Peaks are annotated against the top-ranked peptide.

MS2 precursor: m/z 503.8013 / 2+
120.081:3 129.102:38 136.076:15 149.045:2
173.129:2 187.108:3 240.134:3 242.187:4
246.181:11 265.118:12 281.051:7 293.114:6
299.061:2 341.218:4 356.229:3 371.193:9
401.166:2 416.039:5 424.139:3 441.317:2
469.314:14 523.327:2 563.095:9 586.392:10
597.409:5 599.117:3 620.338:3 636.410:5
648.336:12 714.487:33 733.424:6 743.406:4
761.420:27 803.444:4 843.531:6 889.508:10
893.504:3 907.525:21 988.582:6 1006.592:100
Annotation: {"imm Y": 136.076, "y2": 246.181, "a2": 265.118, "b2": 293.114, "int GGIL": 341.218, "int KGGI": 356.229, "y6": 586.392, "a6": 620.338, "b6": 648.336, "y7": 714.487, "a7": 733.424, "b7-H2O": 743.406, "b7": 761.420, "y8": 843.531, "b8": 889.508, "prec": 1006.592}
Assignment: YEKGGILKV, near certain
Modifications: none
Calculated monoisotopic mass: 1005.5859 Da
Species: Homo sapiens
Measured neutral mass: 1005.588 Da
Order not fixed by the main ion series: G4-I6

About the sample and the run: The sample was taken from Homo sapiens. Sample details: material: primary tumor tissue (large intestine); clinical group: mucinous adenocarcinoma; extract: HLA class I peptides (W6/32 immunoprecipitation). No protease step here; the peptides were measured undigested. Note that the instrument was Orbitrap Ascend.